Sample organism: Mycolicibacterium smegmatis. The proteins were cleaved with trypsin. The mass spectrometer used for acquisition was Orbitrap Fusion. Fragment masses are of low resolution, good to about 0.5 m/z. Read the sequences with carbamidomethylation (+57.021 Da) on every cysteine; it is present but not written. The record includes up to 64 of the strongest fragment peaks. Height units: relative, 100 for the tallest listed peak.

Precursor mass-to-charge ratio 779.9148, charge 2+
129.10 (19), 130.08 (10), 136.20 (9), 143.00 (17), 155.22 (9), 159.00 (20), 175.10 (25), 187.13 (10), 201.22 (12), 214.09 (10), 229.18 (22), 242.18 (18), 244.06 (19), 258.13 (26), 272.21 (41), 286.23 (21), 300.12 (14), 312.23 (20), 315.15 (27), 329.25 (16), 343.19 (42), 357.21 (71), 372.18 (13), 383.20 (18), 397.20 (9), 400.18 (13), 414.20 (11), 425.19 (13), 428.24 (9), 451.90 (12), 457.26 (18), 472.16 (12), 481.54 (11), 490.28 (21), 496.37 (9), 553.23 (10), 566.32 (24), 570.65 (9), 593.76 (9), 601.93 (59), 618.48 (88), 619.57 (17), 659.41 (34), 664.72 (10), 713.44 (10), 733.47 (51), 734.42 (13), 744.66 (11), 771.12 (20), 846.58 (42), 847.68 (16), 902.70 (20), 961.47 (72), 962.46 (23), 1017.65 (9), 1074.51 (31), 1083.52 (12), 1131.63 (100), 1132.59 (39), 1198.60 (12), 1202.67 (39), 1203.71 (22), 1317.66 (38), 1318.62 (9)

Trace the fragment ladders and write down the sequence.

The neutral mass calculated from the precursor m/z 779.9148 and charge 2+ is 1557.815 Da.

Here is the y series, read from the C-terminus and starting from water plus a proton (19.018):
y1 175.10: +156.08 = R
y2 272.21: +97.11 = P
y3 343.19: +70.98 = A
y4 490.28: +147.09 = F
y5 618.48: +128.20 = K/Q
y6 733.47: +114.99 = D
y7 846.58: +113.11 = L/I
y8 961.47: +114.89 = D
y9 1074.51: +113.04 = L/I
y10 1131.63: +57.12 = G
y11 1202.67: +71.04 = A
y12 1317.66: +114.99 = D
MH+ minus the last y ion: 241.16 = a gap consistent with K/Q + L/I

b series, reading in from the N-terminus, initial value a proton (1.007):
b? 129.10: +128.09 = a gap consistent with K/Q, or A + G
b? 242.18: +113.08 = L/I
b? 357.21: +115.03 = D
b? 428.24: +71.03 = A
b? 713.44: +285.20 = a gap consistent with E + R, or V + W

Result: [128.09 Da]LDAGLDLD(K/Q)FAPR, incomplete where a mass is shown. Mass does not tell L from I, so L stands for either.

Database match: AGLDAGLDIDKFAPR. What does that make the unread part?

AG accounts for the 128.09 gap (calc. 128.059).
Its calculated mass is 1557.815 Da, and the precursor gives 1557.815.

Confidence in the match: confident, 99%
Labelled peaks:
y10: 1131.63
y5: 618.48
y8: 961.47
b4: 357.21
y11++: 601.93
y6: 733.47
y3: 343.19
y7: 846.58
y2: 272.21
y11: 1202.67
y10 13C: 1132.59
y12: 1317.66
y12++: 659.41
y9: 1074.51
y1: 175.10
y10++: 566.32
y8 13C: 962.46
y11 13C: 1203.71
y4: 490.28
precursor-H2O++: 771.12
b2: 129.10
b3: 242.18
a6: 457.26
y5 13C: 619.57
y7 13C: 847.68
a4: 329.25
a5: 400.18
y6 13C: 734.42
b12-H2O: 1198.60
y14++: 744.66
y8++: 481.54
a3: 214.09
b8: 713.44
b5: 428.24
y12 13C: 1318.62